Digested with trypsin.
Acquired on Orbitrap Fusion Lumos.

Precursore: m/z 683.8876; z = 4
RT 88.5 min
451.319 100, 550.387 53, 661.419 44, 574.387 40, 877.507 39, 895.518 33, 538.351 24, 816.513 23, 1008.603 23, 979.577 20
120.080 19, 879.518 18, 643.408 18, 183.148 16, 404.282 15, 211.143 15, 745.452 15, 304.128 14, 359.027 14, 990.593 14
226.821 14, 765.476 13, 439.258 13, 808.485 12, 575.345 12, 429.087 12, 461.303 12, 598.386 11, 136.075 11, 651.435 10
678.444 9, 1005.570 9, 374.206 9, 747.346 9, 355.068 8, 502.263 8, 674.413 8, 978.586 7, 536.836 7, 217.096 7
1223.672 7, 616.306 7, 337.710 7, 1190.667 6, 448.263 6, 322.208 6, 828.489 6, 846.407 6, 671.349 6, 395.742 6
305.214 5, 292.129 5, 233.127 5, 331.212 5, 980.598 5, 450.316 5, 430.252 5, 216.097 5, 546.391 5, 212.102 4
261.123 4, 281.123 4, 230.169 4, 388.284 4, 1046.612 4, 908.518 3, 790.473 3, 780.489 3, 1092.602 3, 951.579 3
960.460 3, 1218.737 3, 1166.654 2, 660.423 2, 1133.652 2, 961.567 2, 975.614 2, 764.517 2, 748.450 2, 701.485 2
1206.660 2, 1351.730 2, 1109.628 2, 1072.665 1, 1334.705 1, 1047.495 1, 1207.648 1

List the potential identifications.
[TMTpro]-VGLSFSLPIYQGGMVNSQVK[TMTpro]
ID confidence: 99%
Competing matches: none

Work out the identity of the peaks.
imm(F) at 120.080, imm(Y) at 136.075, internal-LP-CO at 183.148, internal-LP at 211.143, internal-SQ at 216.097, internal-YQ at 292.129, intact tag at 305.214, y3-NH3++ at 331.212, internal-PIY at 374.206, b1 at 404.282, y1 at 451.319, b2 at 461.303, internal-PIYQ at 502.263, a3 at 546.391, y2 at 550.387, b3 at 574.387, internal-PIYQGG at 616.306, b4-H2O at 643.408, b4 at 661.419, y3 at 678.444, y4-NH3 at 748.450, y4 at 765.476, a5 at 780.489, b5-H2O at 790.473, b5 at 808.485, b6-H2O at 877.507, y5 at 879.518, b6 at 895.518, y6-NH3 at 961.567, y6 at 978.586, b7-H2O at 990.593, b7 at 1008.603, y7-NH3 at 1092.602, y7 at 1109.628, y8 at 1166.654, b9 at 1218.737, y9 at 1223.672, y10-NH3 at 1334.705, y10 at 1351.730
Probable co-eluting peptide: [TMTpro]-LLGLDYPGGPLLSK[TMTpro], charge 3, m/z 684.42; its peaks: y2 at 538.351, y3 at 651.435, b4 at 701.485, y4 at 764.517, b5 at 816.513, y7 at 975.614, b6 at 979.577, y8 at 1072.665, b8 at 1133.652, b9 at 1190.667